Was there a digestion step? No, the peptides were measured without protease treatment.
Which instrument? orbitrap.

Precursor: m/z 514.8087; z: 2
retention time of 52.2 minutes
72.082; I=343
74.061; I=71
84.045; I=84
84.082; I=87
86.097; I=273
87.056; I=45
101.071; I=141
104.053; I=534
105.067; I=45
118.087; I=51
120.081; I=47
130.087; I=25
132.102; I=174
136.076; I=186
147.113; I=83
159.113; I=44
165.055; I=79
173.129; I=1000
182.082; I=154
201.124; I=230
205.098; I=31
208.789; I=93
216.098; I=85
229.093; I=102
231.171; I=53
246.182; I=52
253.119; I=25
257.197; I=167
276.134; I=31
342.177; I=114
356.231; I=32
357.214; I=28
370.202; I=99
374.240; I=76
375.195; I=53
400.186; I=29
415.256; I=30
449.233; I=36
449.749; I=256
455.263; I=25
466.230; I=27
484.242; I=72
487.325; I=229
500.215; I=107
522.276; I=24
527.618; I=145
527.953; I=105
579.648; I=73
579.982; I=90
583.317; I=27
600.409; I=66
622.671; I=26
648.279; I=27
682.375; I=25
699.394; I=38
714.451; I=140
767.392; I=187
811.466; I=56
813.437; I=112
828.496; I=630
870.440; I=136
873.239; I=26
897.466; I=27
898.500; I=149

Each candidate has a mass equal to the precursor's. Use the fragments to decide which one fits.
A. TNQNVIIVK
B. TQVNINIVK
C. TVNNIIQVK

Answer: C
For the b and y ions, the match counts are 3 for A, 2 for B and 8 for C.

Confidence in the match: almost certain
Fragment matches: 72.082 (imm. V), 74.061 (a1), 84.045 (imm. Q-NH3), 84.082 (imm. K-NH3), 86.097 (imm. L/I), 87.056 (imm. N), 101.071 (imm. Q), 130.087 (y1-NH3), 147.113 (y1), 173.129 (a2), 201.124 (b2), 229.093 (internal NN), 246.182 (y2), 342.177 (internal NNI), 356.231 (y3-H2O), 357.214 (y3-NH3), 374.240 (y3), 455.263 (internal NNII), 487.325 (y4), 600.409 (y5), 714.451 (y6), 811.466 (y7-NH3), 828.496 (y7)